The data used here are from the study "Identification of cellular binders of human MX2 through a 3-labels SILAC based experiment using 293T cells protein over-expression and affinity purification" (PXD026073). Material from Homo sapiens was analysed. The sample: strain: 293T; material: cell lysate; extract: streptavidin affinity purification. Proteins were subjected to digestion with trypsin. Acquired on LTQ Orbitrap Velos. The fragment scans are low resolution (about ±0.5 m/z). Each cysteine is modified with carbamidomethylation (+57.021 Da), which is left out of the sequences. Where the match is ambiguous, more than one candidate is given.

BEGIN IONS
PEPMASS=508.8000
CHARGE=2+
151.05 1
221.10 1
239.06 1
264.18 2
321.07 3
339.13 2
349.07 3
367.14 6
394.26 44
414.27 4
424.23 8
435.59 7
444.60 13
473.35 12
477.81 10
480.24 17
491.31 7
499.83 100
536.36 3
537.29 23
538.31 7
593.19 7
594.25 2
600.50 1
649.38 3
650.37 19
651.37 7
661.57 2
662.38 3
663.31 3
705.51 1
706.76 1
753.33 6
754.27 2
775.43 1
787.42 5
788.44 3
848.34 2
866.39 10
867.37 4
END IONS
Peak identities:
151.05 → y1
264.18 → y2
424.23 → y3
537.29 → y4
650.37 → y5
787.42 → y6
394.26 → y6++
444.60 → y7++
473.35 → y8++
367.14 → b4
480.24 → b5
593.19 → b6
753.33 → b7
866.39 → b8
349.07 → b4-H2O
339.13 → a4
499.83 → p-H2O++
538.31 → y4 13C
594.25 → b6 13C
651.37 → y5 13C
754.27 → b7 13C
788.44 → y6 13C
867.37 → b8 13C
Likeliest peptide: AGTHILCIK[Label:2H(4)]
Posterior probability: 90%
Elemental formula: C44H73[2H]4N13O12S | Calculated mass: 1015.5786 Da | Precursor error: +6.7 ppm | Share of listed intensity explained: 85% | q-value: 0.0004 | Species: Homo sapiens